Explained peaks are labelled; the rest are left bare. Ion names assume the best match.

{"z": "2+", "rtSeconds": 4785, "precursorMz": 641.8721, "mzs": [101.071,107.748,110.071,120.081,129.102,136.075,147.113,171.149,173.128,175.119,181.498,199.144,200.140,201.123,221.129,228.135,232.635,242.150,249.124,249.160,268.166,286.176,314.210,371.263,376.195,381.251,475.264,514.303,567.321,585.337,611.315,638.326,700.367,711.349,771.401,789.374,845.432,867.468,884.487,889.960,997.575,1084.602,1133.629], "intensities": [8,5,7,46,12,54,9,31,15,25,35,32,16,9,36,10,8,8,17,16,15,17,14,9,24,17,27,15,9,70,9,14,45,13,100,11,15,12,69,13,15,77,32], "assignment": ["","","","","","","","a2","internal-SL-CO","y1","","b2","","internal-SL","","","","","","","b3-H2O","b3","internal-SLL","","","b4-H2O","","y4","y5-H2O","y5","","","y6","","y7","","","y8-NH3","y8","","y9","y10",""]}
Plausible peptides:
* VVSLLADAPELR	99%
PTMs: none | Chemical formula: C57H99N15O18 | Theoretical neutral mass: 1281.7293 Da | Error: +0.3 ppm | Intensity explained: 56% | Bonds covered: 8 of 11 | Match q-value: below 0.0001 | Organism: Toxoplasma gondii | Measured neutral mass: 1281.730 Da | Order not shown by the fragments: P9-L11

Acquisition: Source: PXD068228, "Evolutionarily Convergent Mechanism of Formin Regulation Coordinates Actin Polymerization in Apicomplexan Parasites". Origin (species): Toxoplasma gondii ME49. Conditions of this sample: strain: ME49; extract: in-gel tryptic digest. The proteins were cleaved with trypsin. The mass spectrometer was Orbitrap Eclipse.